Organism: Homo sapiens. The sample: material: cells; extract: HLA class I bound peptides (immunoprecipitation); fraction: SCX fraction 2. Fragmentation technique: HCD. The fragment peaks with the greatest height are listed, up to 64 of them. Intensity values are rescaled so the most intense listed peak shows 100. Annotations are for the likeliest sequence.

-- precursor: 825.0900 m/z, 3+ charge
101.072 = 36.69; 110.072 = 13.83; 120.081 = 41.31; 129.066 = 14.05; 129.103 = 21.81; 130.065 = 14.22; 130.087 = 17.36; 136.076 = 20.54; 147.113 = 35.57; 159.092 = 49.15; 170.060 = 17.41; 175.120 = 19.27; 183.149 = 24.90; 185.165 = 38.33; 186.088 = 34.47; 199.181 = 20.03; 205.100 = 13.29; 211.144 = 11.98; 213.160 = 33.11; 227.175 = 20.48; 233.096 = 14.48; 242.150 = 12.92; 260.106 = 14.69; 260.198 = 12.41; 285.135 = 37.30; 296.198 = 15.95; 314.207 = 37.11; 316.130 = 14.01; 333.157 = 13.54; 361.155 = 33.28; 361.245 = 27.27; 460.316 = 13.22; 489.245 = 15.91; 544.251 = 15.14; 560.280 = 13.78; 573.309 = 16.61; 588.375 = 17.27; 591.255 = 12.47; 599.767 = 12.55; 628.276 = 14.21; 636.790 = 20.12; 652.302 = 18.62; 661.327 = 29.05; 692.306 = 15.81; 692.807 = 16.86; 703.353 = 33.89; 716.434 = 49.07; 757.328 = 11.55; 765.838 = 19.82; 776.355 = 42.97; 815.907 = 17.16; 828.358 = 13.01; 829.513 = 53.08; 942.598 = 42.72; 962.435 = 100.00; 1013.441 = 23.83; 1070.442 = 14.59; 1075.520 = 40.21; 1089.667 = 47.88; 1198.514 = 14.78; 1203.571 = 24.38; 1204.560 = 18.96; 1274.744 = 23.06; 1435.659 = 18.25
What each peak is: Q immonium 101.072, F immonium 120.081, y1-H2O 129.103, y1-NH3 130.087, y1 147.113, W immonium 159.092, y2 260.198, int(VTL-H2O) 296.198, int(VTL) 314.207, b2 316.130, int(GQF) 333.157, y3 361.245, y4 460.316, y5 588.375, b11-NH3++ 591.255, b11++ 599.767, b12++ 628.276, b13++ 692.306, b13++ 13C 692.807, y6 716.434, b14-NH3++ 757.328, b14++ 765.838, b7 828.358, y7 829.513, y8 942.598, b9 1013.441, y9 1089.667, b11 1198.514, y11 1274.744
First choice: WEDRGPSGQGQGQFLIQQVTLK selected as M+1 (confidence 90%)
Chemical formula: C109H170N32O34
Calculated mass: 2471.2557 Da
Cleavages seen: 14 of 21
Organism: Homo sapiens
Precursor neutral mass: 2472.248 Da (M+1 peak)
Residues the ladder does not order: W1-E2, D3-S7, G8-Q9, G10-Q11